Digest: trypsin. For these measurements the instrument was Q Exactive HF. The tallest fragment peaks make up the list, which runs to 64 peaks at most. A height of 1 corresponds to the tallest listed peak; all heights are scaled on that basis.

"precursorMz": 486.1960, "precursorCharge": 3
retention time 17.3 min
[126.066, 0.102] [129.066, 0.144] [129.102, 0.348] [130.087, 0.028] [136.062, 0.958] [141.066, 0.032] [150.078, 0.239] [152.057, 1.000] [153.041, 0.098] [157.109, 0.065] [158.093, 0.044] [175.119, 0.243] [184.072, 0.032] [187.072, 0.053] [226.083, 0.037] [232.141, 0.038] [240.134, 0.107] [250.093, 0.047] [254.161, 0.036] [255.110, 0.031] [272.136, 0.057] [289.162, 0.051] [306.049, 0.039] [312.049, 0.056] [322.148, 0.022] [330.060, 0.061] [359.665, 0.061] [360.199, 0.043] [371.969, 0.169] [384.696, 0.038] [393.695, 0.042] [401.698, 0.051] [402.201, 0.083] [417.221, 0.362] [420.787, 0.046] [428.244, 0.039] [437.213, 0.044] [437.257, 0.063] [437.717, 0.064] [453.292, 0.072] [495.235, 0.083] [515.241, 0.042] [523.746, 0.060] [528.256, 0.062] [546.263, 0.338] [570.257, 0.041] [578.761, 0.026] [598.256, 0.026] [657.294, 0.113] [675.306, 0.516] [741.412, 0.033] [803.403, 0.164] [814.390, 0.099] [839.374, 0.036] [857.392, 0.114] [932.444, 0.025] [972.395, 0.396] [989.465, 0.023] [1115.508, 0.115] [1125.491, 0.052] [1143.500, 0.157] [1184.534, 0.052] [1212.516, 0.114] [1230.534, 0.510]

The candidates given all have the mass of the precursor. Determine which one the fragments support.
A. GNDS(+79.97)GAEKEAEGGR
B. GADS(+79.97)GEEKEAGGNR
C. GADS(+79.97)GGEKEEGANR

C; GADS(+79.97)GGEKEEGANR. Matched b and y ions stand at 3 for A, 6 for B and 13 for C.

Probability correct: 99%
Annotated peaks: 175.119 y1, 289.162 y2, 360.199 y3, 417.221 y4, 546.263 y5, 675.306 y6, 803.403 y7, 402.201 y7 2+, 932.444 y8, 989.465 y9, 495.235 y9 2+, 523.746 y10 2+, 129.066 b2, 157.109 y1-H2O, 158.093 y1-NH3, 272.136 y2-NH3, 528.256 y5-H2O, 657.294 y6-H2O, 393.695 y7-NH3 2+, 1115.508 y11-H3PO4, 1230.534 y12-H3PO4, 226.083 b3-H2O